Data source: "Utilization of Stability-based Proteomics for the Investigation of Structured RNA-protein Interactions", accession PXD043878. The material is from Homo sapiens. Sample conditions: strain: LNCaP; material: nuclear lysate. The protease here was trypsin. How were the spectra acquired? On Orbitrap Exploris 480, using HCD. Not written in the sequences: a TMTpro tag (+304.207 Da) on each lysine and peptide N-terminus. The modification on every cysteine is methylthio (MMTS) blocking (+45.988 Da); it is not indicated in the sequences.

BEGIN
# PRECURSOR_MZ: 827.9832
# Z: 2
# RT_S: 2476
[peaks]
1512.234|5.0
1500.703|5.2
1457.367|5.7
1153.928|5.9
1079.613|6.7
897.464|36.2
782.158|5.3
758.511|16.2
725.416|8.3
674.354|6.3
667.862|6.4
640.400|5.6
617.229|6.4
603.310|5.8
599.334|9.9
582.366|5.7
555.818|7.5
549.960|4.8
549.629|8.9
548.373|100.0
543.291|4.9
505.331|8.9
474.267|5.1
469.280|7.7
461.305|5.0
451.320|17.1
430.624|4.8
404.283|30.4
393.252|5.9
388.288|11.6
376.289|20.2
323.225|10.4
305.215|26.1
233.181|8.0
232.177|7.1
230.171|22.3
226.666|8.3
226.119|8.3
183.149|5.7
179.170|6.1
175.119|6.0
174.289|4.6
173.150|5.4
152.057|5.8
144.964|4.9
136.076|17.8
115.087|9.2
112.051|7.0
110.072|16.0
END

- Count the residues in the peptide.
  Peptide length = 10 residues.

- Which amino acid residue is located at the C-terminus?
  Lysine, K.

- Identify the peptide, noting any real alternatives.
  VTYGGDPIPK [high]

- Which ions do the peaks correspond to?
  136.076 -> immonium Y, 305.215 -> cleaved tag, 376.289 -> a1, 404.283 -> b1, 451.320 -> y1, 505.331 -> b2, 548.373 -> y2, 640.400 -> a3, 725.416 -> b4, 758.511 -> y4, 897.464 -> b6

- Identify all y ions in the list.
  y1, y2 and y4.

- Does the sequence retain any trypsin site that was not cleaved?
  No, none.

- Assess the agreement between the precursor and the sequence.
  The calculated m/z equals 827.9866; accordingly, the error equals -4.1 ppm.